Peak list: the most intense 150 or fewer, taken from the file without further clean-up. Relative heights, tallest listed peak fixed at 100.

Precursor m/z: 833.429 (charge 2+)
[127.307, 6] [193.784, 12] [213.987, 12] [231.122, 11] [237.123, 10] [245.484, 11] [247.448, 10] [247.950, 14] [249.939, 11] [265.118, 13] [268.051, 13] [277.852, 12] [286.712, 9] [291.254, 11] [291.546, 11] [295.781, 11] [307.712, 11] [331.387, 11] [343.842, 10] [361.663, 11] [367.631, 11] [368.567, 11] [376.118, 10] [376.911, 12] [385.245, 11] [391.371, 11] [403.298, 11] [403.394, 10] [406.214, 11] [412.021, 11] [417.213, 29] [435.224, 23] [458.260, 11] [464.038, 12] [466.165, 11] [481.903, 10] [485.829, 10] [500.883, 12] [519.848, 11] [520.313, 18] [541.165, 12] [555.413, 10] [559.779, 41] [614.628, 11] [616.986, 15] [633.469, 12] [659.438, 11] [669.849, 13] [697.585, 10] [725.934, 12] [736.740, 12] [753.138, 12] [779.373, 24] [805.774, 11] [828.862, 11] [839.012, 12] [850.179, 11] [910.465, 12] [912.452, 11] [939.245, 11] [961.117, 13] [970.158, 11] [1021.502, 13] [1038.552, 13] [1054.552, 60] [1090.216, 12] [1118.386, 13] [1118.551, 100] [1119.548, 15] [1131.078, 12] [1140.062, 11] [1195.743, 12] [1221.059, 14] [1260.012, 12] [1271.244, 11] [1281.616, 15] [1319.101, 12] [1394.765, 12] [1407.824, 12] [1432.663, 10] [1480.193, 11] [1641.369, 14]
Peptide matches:
* LGITYPEITEM(+15.99)QVR | 0.90
Modifications: oxidation on M11
Molecular formula: C73H120N18O24S
Matched intensity: 24%
Backbone bonds with an ion: 4 of 13
Protein match: pyruvate, phosphate dikinase (CHLRE_17g734548v5, A0A2K3CR97)
Residues: 754-767
Protein's organism: Chlamydomonas reinhardtii
Neutral mass: 1664.843 Da
Stretches of unproven order: L1-T4, E7-I8, T9-R14
Peak labels: b4 = 385.245; y9^2 = 559.779; y6 = 779.373; y8 = 1021.502; y9-CH4SO = 1054.552; y9 = 1118.551; y9+i = 1119.548; y10 = 1281.616

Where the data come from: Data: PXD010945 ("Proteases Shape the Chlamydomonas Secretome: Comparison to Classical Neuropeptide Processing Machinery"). The sample derives from Chlamydomonas reinhardtii. Recorded for this sample: material: soluble secretome of mating gametes; extract: SDS-PAGE gel slice, tryptic digest. The protein sample was treated with trypsin for digestion. The instrument was Orbitrap Fusion.